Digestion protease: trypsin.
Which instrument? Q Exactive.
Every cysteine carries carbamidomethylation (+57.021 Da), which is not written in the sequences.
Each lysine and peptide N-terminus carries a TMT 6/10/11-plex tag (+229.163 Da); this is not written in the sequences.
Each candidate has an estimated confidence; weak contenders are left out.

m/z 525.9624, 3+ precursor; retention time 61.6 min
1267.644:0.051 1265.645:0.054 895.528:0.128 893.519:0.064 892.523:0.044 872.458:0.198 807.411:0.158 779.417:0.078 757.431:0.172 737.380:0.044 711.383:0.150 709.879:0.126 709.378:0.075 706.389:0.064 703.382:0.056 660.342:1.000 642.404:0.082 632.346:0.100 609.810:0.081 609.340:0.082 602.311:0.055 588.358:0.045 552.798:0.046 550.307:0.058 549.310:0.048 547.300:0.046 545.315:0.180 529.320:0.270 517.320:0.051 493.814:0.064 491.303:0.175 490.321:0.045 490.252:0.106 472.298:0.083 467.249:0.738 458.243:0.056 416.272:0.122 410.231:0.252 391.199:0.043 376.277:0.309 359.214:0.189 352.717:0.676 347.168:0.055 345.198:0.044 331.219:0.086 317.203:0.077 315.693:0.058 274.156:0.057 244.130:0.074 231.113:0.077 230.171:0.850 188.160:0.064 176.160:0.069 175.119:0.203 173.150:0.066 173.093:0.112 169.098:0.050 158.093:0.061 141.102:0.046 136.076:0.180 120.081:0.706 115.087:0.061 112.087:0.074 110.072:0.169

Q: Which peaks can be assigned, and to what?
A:
376.28  y1 +K
491.30  y2 +D
352.72  y4^2 +GR
410.23  y5^2 +D
552.80  y8^2 +GID
609.34  y9^2 +L
359.21  b1 +E
472.30  b2 +L
529.32  b3 +G
642.40  b4 +I
757.43  b5 +D
872.46  b6 +D
315.69  y3-NH3^2
331.22  a1
112.09  imm(R-NH3)
230.17  whole tag

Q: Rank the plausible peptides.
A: ELGIDDGRDK, 99%

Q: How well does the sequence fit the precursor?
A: The deviation from the calculated m/z of 525.9629 is -1.0 ppm.

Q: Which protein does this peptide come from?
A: Lon protease homolog, mitochondrial (PIM1, P36775), residues 516 to 525.

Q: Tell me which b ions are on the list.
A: b1, b2, b3, b4, b5 and b6.